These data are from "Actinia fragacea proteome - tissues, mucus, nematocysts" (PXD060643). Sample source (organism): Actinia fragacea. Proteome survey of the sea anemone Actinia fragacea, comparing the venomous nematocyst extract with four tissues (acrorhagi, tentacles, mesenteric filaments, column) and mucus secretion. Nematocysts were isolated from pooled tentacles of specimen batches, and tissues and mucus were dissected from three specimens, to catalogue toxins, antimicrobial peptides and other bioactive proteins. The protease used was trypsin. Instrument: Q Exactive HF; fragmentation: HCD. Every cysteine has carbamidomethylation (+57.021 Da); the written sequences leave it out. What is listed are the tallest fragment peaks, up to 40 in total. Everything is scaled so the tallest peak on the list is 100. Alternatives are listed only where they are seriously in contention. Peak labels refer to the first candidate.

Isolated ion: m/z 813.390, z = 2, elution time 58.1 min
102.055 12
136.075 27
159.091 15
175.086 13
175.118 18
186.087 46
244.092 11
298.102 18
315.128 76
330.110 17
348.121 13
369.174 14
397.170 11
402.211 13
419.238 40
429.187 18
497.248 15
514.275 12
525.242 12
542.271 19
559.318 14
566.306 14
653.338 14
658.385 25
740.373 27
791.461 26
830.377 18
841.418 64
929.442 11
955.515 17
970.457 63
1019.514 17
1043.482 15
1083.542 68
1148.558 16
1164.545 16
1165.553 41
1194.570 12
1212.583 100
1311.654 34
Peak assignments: 102.055 -> imm E | 175.118 -> y1 | 186.087 -> b2 | 244.092 -> internal NE | 298.102 -> b3-NH3 | 315.128 -> b3 | 397.170 -> b4-NH3 | 402.211 -> y3-NH3 | 419.238 -> y3 | 542.271 -> y9++ | 566.306 -> y4 | 653.338 -> y5 | 740.373 -> y6 | 841.418 -> y7 | 970.457 -> y8 | 1083.542 -> y9 | 1194.570 -> y10-H2O | 1212.583 -> y10 | 1311.654 -> y11
Assignment: ANEVELETSSFPFR (confidence 0.99)
Modifications: none; Formula: C72H108N18O25; Calculated monoisotopic mass: 1624.7733 Da; Bonds covered: 11 of 13; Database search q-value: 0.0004; From protein: FAD-linked oxidoreductase DDB_G0289697-like (LOC116302398, A0A6P8IKQ8); Residues: 355-368; Order not fixed by the main ion series: A1-N2, P12-F13